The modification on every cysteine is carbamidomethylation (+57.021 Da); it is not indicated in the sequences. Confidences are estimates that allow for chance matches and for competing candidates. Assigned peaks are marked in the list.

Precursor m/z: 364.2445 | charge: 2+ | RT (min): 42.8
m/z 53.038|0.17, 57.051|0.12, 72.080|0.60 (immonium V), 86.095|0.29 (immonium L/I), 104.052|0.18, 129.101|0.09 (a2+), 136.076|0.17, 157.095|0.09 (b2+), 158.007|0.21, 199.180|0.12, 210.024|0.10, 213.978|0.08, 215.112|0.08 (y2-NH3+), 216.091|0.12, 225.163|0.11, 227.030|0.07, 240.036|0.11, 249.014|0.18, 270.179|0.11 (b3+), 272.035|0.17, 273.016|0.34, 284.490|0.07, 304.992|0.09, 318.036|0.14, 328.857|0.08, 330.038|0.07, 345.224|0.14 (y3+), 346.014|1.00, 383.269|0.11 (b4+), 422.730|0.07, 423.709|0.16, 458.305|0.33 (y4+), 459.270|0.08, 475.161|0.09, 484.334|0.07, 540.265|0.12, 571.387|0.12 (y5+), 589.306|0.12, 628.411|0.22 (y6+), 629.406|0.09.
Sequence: VGLIIGR [0.95]
Modifications: none
Chemical formula: C33H62N10O8
Error: -1.0 ppm
Backbone bonds with an ion: 4 of 6
Source protein: Far upstream element-binding protein 3 (L484_026110, W9RG82)
Position in protein: 280-286
Measured neutral mass: 726.474 Da

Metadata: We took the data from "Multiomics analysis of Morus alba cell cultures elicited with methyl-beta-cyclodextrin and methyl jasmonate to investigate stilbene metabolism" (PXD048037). This sample is of Morus alba origin. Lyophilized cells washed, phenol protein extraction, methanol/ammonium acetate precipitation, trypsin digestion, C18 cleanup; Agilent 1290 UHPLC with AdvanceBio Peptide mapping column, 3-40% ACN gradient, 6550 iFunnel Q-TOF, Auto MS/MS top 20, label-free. The peptides come from proteins digested with trypsin. Fragmentation was carried out by CID, with 6550 iFunnel Q-TOF LC/MS as the instrument.